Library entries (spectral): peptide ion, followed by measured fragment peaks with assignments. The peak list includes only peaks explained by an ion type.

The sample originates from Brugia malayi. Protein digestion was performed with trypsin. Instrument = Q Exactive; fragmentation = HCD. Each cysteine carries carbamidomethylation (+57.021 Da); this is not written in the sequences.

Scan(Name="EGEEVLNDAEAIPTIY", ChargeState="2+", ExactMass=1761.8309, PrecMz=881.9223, mz=[102.05, 136.08, 159.08, 169.06, 182.08, 187.07, 272.12, 294.18, 295.16, 298.10, 301.11, 312.19, 316.11, 343.16, 427.14, 445.15, 493.26, 526.21, 544.22, 1157.49, 1252.56, 1270.57], intensity=[26, 33, 6, 13, 13, 23, 10, 42, 31, 20, 12, 24, 25, 8, 22, 11, 100, 16, 8, 26, 7, 32], assignment=["a1", "imm(Y)", "a2", "b2-H2O", "y1", "b2", "int AEA", "int IPT-H2O", "y2", "b3-H2O", "int NDA", "int IPT", "b3", "int LND", "b4-H2O", "b4", "y4", "b5-H2O", "b5", "b11", "b12-H2O", "b12"])
Conf.: 99%

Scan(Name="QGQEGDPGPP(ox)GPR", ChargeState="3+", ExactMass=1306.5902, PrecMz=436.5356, mz=[101.07, 102.05, 112.09, 127.09, 155.08, 158.09, 168.08, 169.06, 171.07, 175.12, 186.09, 221.62, 240.10, 255.14, 258.11, 268.13, 270.15, 296.13, 297.12, 312.16, 314.14, 329.19, 347.18, 425.17, 425.21, 442.24, 539.29, 596.31, 597.22, 615.23, 693.36, 769.30], intensity=[17, 6, 6, 26, 22, 7, 23, 17, 11, 27, 15, 7, 9, 12, 6, 7, 37, 6, 29, 7, 7, 9, 19, 5, 17, 100, 45, 32, 25, 22, 15, 19], assignment=["a1", "imm(E)", "imm(R-NH3)", "int PG-CO", "int PG", "a2", "b2-H2O", "b2-NH3", "int P(ox)G", "y1", "b2", "y4++", "int QE-H2O", "y2-NH3", "int QE", "int GPP(ox)", "y5++", "b3-H2O", "b3-NH3", "y3-NH3", "b3", "y3", "y7++", "b4-H2O", "y4-NH3", "y4", "y5", "y6", "b6-H2O", "b6", "y7", "b8"])
Conf.: 90%

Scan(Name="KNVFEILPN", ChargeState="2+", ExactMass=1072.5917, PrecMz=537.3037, mz=[120.08, 133.06, 183.15, 186.12, 211.14, 213.09, 214.12, 219.15, 225.13, 226.12, 230.11, 243.15, 247.14, 249.12, 277.12, 314.22, 324.20, 325.19, 342.21, 343.20, 361.19, 376.19, 390.20, 490.23, 618.32, 703.41, 731.41, 816.50, 827.46, 844.49], intensity=[19, 12, 2, 5, 2, 21, 5, 3, 2, 5, 100, 4, 2, 3, 9, 2, 4, 3, 4, 3, 3, 2, 2, 2, 6, 2, 10, 3, 3, 26], assignment=["imm(F)", "y1", "int LP-CO", "int NV-CO", "int LP", "y2-NH3", "int NV", "int VF-CO", "b2-H2O", "b2-NH3", "y2", "b2", "int VF", "int FE-CO", "int FE", "a3", "b3-H2O", "b3-NH3", "b3", "y3", "int NVF", "int VFE", "int FEI", "int NVFE", "b5", "a6", "b6", "a7", "b7-NH3", "b7"])
Conf.: 99%

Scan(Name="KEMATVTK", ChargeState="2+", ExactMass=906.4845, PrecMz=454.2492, mz=[101.11, 102.06, 104.05, 129.10, 130.09, 147.11, 155.08, 173.09, 173.13, 175.09, 201.12, 203.08, 230.15, 240.13, 241.12, 248.16, 258.14, 261.09, 286.12, 304.13, 347.23, 445.73, 448.28, 519.31, 632.34, 650.35, 660.34, 761.38, 779.39], intensity=[4, 3, 3, 100, 26, 27, 11, 8, 4, 3, 11, 5, 15, 11, 6, 34, 5, 3, 9, 11, 3, 24, 4, 4, 3, 26, 3, 4, 24], assignment=["a1", "imm(E)", "imm(M)", "y1-H2O", "y1-NH3", "y1", "int AT-H2O", "int AT", "int TV-CO", "int MA-CO", "int TV", "int MA", "a2", "b2-H2O", "b2-NH3", "y2", "b2", "int EM", "int MAT-H2O", "int MAT", "y3", "prec-NH3++", "y4", "y5", "y6-H2O", "y6", "b6", "b7", "y7"])
Conf.: 99%

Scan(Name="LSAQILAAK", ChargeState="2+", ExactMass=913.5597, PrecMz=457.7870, mz=[101.07, 129.10, 130.09, 147.11, 173.13, 183.11, 200.14, 201.12, 218.15, 254.15, 287.13, 289.19, 298.21, 313.19, 400.22, 402.27, 513.30, 515.35, 626.38, 643.41, 714.45, 801.48], intensity=[26, 100, 21, 31, 34, 27, 7, 27, 20, 8, 17, 27, 6, 12, 11, 20, 4, 16, 7, 11, 35, 37], assignment=["imm(Q)", "y1-H2O", "y1-NH3", "y1", "a2", "b2-H2O", "y2-H2O", "b2", "y2", "b3-H2O", "int SAQ", "y3", "int ILA", "int AQI", "b4", "y4", "b5", "y5", "b6", "y6", "y7", "y8"])
Conf.: 99%